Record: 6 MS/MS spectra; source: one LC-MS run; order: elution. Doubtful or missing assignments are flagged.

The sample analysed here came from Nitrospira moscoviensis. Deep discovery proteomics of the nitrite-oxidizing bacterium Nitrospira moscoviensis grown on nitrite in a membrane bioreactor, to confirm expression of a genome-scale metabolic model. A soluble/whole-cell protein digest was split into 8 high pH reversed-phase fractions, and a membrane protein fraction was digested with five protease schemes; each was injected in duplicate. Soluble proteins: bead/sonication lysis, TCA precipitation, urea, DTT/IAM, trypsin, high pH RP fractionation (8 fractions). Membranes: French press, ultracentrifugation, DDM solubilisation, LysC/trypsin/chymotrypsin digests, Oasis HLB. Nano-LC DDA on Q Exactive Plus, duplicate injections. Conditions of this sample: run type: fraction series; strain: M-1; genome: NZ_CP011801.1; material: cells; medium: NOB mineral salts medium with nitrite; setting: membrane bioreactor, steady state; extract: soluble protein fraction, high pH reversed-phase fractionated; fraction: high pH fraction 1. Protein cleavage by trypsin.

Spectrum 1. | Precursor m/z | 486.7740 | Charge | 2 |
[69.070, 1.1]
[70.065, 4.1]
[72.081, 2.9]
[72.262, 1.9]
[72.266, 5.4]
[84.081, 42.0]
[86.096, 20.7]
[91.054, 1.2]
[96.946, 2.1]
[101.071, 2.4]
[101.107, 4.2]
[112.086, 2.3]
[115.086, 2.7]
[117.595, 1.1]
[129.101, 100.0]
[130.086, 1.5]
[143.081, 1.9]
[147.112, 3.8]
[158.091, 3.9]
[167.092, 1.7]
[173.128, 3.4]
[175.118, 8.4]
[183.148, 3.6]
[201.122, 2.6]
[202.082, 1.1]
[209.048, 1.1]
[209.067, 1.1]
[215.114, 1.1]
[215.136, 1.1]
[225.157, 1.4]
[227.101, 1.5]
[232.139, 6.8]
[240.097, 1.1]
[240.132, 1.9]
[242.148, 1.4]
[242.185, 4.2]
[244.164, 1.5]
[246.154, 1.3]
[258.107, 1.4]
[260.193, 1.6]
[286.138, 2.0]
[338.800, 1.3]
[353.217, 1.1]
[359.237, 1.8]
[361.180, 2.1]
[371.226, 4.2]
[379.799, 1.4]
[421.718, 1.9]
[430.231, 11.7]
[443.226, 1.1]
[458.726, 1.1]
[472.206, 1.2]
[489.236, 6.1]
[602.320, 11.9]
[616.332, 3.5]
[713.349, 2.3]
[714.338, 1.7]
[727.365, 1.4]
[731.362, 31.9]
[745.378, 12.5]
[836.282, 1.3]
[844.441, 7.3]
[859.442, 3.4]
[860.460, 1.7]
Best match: KVEQELAR
Confidence in the match: 0.90
Also possible: none
Matched intensity: 31%
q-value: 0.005
Neutral mass: 971.533 Da
Residues the ladder does not order: Q4-E5
Ion assignments:
[69.070, 1.1] "?"
[70.065, 4.1] "?"
[72.081, 2.9] "imm V"
[72.262, 1.9] "?"
[72.266, 5.4] "?"
[84.081, 42.0] "imm K-17"
[86.096, 20.7] "imm L/I"
[91.054, 1.2] "?"
[96.946, 2.1] "?"
[101.071, 2.4] "imm Q"
[101.107, 4.2] "a1"
[112.086, 2.3] "imm R-17"
[115.086, 2.7] "?"
[117.595, 1.1] "?"
[129.101, 100.0] "?"
[130.086, 1.5] "?"
[143.081, 1.9] "?"
[147.112, 3.8] "?"
[158.091, 3.9] "y1-17"
[167.092, 1.7] "?"
[173.128, 3.4] "?"
[175.118, 8.4] "y1"
[183.148, 3.6] "?"
[201.122, 2.6] "?"
[202.082, 1.1] "?"
[209.048, 1.1] "?"
[209.067, 1.1] "?"
[215.114, 1.1] "?"
[215.136, 1.1] "?"
[225.157, 1.4] "?"
[227.101, 1.5] "?"
[232.139, 6.8] "?"
[240.097, 1.1] "?"
[240.132, 1.9] "?"
[242.148, 1.4] "?"
[242.185, 4.2] "?"
[244.164, 1.5] "?"
[246.154, 1.3] "y2"
[258.107, 1.4] "?"
[260.193, 1.6] "?"
[286.138, 2.0] "?"
[338.800, 1.3] "?"
[353.217, 1.1] "?"
[359.237, 1.8] "y3"
[361.180, 2.1] "?"
[371.226, 4.2] "?"
[379.799, 1.4] "?"
[421.718, 1.9] "?"
[430.231, 11.7] "?"
[443.226, 1.1] "?"
[458.726, 1.1] "?"
[472.206, 1.2] "?"
[489.236, 6.1] "?"
[602.320, 11.9] "?"
[616.332, 3.5] "y5"
[713.349, 2.3] "?"
[714.338, 1.7] "?"
[727.365, 1.4] "y6-18"
[731.362, 31.9] "?"
[745.378, 12.5] "y6"
[836.282, 1.3] "?"
[844.441, 7.3] "y7"
[859.442, 3.4] "?"
[860.460, 1.7] "?"
Apparently also in the isolation window: IKEIQEGR, 2+, precursor 486.77. Ions: y2 = 232.139, b2 = 242.185, y3 = 361.180, b3 = 371.226, y4 = 489.236, y5 = 602.320, y6 = 731.362

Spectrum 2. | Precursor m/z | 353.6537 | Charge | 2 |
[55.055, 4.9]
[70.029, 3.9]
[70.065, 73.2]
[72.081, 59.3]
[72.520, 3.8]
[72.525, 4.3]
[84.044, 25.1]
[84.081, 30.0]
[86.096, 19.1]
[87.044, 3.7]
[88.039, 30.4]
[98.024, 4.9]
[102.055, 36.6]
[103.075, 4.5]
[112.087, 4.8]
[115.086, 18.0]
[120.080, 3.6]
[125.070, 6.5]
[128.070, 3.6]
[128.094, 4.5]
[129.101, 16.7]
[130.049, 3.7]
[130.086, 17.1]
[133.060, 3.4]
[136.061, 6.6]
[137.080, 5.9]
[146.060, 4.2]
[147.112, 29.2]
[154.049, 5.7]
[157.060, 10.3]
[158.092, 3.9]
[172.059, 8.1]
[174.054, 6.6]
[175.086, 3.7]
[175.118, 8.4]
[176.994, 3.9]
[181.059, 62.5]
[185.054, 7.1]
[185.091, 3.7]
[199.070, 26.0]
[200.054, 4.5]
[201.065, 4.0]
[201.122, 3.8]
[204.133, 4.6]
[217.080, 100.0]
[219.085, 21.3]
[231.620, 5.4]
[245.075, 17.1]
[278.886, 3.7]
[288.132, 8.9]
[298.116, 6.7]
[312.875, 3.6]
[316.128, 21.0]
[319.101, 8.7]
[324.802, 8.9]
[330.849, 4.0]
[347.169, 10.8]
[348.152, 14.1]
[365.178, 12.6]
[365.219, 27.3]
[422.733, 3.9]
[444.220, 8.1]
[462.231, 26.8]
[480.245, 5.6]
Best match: none found
Neutral mass: 705.293 Da

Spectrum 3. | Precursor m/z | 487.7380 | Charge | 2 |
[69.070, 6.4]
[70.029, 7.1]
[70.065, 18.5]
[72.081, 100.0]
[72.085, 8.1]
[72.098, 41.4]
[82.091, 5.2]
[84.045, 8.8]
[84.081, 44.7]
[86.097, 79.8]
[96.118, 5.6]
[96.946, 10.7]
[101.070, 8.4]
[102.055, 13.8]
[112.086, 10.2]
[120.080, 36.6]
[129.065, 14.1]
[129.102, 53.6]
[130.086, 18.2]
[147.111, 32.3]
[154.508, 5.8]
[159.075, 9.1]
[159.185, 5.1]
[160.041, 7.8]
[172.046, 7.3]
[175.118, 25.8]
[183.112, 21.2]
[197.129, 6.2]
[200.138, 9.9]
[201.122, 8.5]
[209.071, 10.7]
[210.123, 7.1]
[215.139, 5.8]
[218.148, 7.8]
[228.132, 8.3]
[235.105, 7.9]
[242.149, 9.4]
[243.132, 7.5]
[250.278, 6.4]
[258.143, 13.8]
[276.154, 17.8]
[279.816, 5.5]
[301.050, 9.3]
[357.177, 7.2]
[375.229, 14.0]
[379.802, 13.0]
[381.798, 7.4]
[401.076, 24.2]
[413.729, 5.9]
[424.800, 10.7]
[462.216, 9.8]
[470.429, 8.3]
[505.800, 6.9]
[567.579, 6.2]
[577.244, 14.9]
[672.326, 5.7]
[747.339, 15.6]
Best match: no peptide assigned
Neutral mass: 973.461 Da

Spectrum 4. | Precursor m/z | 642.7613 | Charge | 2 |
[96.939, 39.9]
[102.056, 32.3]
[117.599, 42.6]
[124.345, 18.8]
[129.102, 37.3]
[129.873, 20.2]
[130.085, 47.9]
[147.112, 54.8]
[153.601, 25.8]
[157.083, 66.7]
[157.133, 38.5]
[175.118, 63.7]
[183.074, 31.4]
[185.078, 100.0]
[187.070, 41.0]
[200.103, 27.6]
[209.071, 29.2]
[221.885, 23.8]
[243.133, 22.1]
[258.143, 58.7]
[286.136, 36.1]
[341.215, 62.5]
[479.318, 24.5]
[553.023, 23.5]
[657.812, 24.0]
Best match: unassigned
Neutral mass: 1283.508 Da

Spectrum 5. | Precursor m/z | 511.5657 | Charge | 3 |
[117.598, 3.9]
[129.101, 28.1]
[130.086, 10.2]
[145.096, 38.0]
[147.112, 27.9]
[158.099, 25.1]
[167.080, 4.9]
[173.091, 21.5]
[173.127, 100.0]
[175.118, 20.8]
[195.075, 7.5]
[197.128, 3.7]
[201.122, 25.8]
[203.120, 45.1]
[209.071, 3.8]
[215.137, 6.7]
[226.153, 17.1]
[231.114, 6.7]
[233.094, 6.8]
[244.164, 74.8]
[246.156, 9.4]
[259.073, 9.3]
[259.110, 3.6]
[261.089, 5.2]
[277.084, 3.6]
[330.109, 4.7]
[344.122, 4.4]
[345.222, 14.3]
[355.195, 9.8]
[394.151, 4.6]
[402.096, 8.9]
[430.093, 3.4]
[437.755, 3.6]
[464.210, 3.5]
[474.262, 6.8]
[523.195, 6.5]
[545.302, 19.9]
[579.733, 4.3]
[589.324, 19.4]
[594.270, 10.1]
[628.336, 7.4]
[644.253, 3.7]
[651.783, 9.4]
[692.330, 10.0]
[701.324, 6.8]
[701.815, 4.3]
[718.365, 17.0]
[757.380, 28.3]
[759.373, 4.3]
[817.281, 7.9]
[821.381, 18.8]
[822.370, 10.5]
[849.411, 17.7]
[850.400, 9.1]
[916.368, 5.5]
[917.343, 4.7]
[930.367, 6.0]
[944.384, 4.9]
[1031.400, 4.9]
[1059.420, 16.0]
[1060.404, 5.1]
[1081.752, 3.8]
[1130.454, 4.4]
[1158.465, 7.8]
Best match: MVDDRGDEEIEPK
Confidence in the match: 0.85
Also possible: anything else, 0.15
Matched intensity: 29%
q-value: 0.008
Neutral mass: 1531.675 Da
Residues the ladder does not order: D4-E11
Ion assignments:
[117.598, 3.9] "?"
[129.101, 28.1] "y1-18"
[130.086, 10.2] "y1-17"
[145.096, 38.0] "?"
[147.112, 27.9] "y1"
[158.099, 25.1] "?"
[167.080, 4.9] "?"
[173.091, 21.5] "?"
[173.127, 100.0] "?"
[175.118, 20.8] "?"
[195.075, 7.5] "?"
[197.128, 3.7] "?"
[201.122, 25.8] "?"
[203.120, 45.1] "a2"
[209.071, 3.8] "?"
[215.137, 6.7] "?"
[226.153, 17.1] "y2-18"
[231.114, 6.7] "b2"
[233.094, 6.8] "?"
[244.164, 74.8] "y2"
[246.156, 9.4] "?"
[259.073, 9.3] "?"
[259.110, 3.6] "?"
[261.089, 5.2] "?"
[277.084, 3.6] "?"
[330.109, 4.7] "?"
[344.122, 4.4] "?"
[345.222, 14.3] "?"
[355.195, 9.8] "y3-18"
[394.151, 4.6] "?"
[402.096, 8.9] "?"
[430.093, 3.4] "?"
[437.755, 3.6] "?"
[464.210, 3.5] "?"
[474.262, 6.8] "?"
[523.195, 6.5] "?"
[545.302, 19.9] "?"
[579.733, 4.3] "?"
[589.324, 19.4] "?"
[594.270, 10.1] "y10^2"
[628.336, 7.4] "?"
[644.253, 3.7] "?"
[651.783, 9.4] "y11^2"
[692.330, 10.0] "?"
[701.324, 6.8] "y12^2"
[701.815, 4.3] "?"
[718.365, 17.0] "?"
[757.380, 28.3] "?"
[759.373, 4.3] "?"
[817.281, 7.9] "?"
[821.381, 18.8] "?"
[822.370, 10.5] "?"
[849.411, 17.7] "?"
[850.400, 9.1] "?"
[916.368, 5.5] "?"
[917.343, 4.7] "?"
[930.367, 6.0] "?"
[944.384, 4.9] "?"
[1031.400, 4.9] "?"
[1059.420, 16.0] "?"
[1060.404, 5.1] "?"
[1081.752, 3.8] "?"
[1130.454, 4.4] "?"
[1158.465, 7.8] "?"

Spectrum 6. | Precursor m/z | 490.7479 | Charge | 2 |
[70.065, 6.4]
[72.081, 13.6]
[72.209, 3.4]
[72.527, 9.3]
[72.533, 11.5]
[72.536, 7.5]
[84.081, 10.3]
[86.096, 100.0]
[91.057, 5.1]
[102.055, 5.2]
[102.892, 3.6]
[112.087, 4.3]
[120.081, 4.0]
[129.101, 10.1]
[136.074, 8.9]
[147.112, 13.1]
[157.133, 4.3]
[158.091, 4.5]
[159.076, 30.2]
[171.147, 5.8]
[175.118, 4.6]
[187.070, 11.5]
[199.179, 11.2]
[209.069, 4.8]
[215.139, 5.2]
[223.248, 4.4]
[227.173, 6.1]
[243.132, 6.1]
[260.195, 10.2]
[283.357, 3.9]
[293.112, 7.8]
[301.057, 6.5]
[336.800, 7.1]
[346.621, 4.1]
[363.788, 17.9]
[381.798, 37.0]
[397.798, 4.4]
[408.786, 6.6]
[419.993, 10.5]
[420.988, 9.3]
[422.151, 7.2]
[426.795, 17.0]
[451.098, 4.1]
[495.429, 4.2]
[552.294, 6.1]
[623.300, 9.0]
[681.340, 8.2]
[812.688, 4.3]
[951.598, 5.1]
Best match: DAIEYEIK
Confidence in the match: 0.80
Also possible: anything else, 0.20
Neutral mass: 979.481 Da
Ion assignments:
[70.065, 6.4] "?"
[72.081, 13.6] "?"
[72.209, 3.4] "?"
[72.527, 9.3] "?"
[72.533, 11.5] "?"
[72.536, 7.5] "?"
[84.081, 10.3] "imm K-17"
[86.096, 100.0] "imm L/I"
[91.057, 5.1] "?"
[102.055, 5.2] "imm E"
[102.892, 3.6] "?"
[112.087, 4.3] "?"
[120.081, 4.0] "?"
[129.101, 10.1] "y1-18"
[136.074, 8.9] "imm Y"
[147.112, 13.1] "y1"
[157.133, 4.3] "?"
[158.091, 4.5] "?"
[159.076, 30.2] "a2"
[171.147, 5.8] "?"
[175.118, 4.6] "?"
[187.070, 11.5] "b2"
[199.179, 11.2] "?"
[209.069, 4.8] "?"
[215.139, 5.2] "?"
[223.248, 4.4] "?"
[227.173, 6.1] "?"
[243.132, 6.1] "?"
[260.195, 10.2] "y2"
[283.357, 3.9] "?"
[293.112, 7.8] "?"
[301.057, 6.5] "?"
[336.800, 7.1] "?"
[346.621, 4.1] "?"
[363.788, 17.9] "?"
[381.798, 37.0] "?"
[397.798, 4.4] "?"
[408.786, 6.6] "?"
[419.993, 10.5] "?"
[420.988, 9.3] "?"
[422.151, 7.2] "internal EYE"
[426.795, 17.0] "?"
[451.098, 4.1] "?"
[495.429, 4.2] "?"
[552.294, 6.1] "y4"
[623.300, 9.0] "?"
[681.340, 8.2] "y5"
[812.688, 4.3] "?"
[951.598, 5.1] "?"